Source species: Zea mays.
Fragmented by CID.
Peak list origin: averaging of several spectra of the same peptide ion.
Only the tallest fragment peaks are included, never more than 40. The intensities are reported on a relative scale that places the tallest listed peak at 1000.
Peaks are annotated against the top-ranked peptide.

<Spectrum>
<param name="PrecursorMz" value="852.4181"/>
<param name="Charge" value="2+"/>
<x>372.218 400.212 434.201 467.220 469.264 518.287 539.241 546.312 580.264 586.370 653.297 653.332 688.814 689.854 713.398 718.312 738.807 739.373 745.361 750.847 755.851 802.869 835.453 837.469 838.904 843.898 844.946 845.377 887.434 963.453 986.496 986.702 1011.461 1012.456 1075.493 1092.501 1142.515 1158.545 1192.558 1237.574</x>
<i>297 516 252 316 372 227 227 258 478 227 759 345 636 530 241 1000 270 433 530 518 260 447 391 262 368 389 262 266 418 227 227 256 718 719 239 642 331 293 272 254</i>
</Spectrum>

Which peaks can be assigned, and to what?
y5 (718.312) | y10++ (653.297) | y8 M+1 (1012.456) | y8 (1011.461) | y11++ (688.814) | y12++ (745.361) | y13++ (802.869) | b8 (887.434) | precursor-NH3++ (843.898) | y3 (467.220) | y9 (1158.545) | b11 (1237.574) | b9 (986.496)

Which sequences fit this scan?
  VDIAFFGHVHNYER	0.99

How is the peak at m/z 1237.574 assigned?
m/z 1237.574: b11, the first 11 residues (VDIAFFGHVHN), charge 1+.